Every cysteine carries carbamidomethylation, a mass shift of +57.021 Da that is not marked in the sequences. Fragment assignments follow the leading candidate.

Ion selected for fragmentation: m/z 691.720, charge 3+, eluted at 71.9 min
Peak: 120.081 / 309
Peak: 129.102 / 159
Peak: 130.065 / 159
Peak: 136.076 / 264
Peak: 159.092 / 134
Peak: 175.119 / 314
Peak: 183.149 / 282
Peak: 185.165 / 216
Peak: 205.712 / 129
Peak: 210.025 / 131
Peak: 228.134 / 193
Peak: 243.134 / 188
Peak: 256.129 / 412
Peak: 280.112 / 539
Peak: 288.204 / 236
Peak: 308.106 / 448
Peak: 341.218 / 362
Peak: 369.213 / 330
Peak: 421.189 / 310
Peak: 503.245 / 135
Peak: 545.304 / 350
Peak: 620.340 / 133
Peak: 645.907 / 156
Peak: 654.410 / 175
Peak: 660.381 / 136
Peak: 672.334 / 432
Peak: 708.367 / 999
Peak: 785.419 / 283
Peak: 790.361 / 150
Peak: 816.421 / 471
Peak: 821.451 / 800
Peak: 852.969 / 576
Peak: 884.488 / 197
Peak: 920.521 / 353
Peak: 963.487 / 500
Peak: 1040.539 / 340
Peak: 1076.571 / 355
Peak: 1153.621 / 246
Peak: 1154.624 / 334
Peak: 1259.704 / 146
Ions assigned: 708.367 (y5+); 821.451 (y6+); 852.969 (y15++); 256.129 (b3+); 341.218 (a4+); 920.521 (y7+); 545.304 (y4+); 1040.539 (b11+); 1154.624 (b12+ M+1); 369.213 (b4+); 175.119 (y1+); 136.076 (immonium Y); 1153.621 (b12+); 288.204 (y2+); 228.134 (a3+); 243.134 (int(EI)); 1259.704 (y10+); 620.340 (b7+)
Best match: TGPLPPGPPPEIVIYQELR (prob. 99%)
Modified residues: none
Elemental formula: C97H153N23O27
Matched intensity: 53%
Backbone bonds with an ion: 11 of 18
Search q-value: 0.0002
Protein match: Prostaglandin reductase 1 (PTGR1, Q14914)
Location: 248-266
Species: Homo sapiens
Neutral mass: 2072.138 Da
Order not shown by the fragments: T1-P3, P5-G7, P10-E11, Q16-E17

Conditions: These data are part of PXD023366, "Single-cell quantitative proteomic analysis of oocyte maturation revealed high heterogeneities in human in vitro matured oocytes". The sample under study is from Homo sapiens. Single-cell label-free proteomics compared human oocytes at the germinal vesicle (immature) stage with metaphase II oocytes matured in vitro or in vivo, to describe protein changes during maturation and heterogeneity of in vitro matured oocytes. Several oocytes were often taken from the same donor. Sample details: material: oocyte (single cell); time: metaphase II; treatment: in vitro maturation. Peptides were generated by digestion with trypsin. Fragmentation was carried out by HCD, with Q Exactive HF as the instrument.